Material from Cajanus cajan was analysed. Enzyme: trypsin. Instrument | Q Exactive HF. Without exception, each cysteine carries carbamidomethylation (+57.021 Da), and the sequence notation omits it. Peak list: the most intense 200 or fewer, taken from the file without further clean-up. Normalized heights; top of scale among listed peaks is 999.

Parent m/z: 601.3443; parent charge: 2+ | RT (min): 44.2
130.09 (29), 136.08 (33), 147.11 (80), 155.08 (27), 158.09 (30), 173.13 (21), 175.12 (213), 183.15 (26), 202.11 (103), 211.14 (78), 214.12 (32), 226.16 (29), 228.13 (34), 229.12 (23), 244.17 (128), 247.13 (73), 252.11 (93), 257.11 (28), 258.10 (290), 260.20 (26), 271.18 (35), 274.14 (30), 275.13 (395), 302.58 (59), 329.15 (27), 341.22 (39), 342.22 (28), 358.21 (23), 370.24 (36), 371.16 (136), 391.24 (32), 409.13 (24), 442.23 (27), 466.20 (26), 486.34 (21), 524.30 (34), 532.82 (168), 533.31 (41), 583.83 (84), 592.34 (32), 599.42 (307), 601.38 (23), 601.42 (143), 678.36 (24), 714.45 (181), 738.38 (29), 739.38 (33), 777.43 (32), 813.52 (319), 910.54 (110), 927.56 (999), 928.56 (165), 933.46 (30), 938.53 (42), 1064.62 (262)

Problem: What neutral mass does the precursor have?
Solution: By the relation M = (m/z − 1.00728) × 2, M is 1200.674 Da.

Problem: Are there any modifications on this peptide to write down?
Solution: Negative.

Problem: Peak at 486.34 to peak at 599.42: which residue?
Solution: The match is leucine or isoleucine (L/I): gap 113.08, residue mass 113.08.

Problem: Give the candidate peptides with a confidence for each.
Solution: HHNVDIVVIR (99%)

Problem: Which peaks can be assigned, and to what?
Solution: 175.12 y1, 486.34 y4, 599.42 y5, 714.45 y6, 813.52 y7, 927.56 y8, 1064.62 y9, 532.82 y9++, 275.13 b2, 158.09 y1-NH3, 271.18 y2-NH3, 370.24 y3-NH3, 910.54 y8-NH3, 524.30 y9-NH3++, 257.11 b2-H2O, 371.16 b3-H2O, 247.13 a2, 592.34 prec-H2O++, 214.12 int(NV), 229.12 int(DI), 252.11 int(HN), 329.15 int(NVD), 442.23 int(NVDI), 466.20 int(HNVD), 533.31 y9++ isotope, 928.56 y8 isotope

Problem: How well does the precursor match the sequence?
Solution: m/z (calc) = 601.3436; error = +1.1 ppm.

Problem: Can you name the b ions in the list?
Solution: b2.

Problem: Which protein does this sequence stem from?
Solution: Isopropylmalate dehydrogenase-like domain-containing protein (KK1_037564, A0A151REL2), residues 120 to 129.

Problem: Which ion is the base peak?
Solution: The ion at m/z 927.56 is y8, corresponding to the last 8 residues (NVDIVVIR), charge 1+.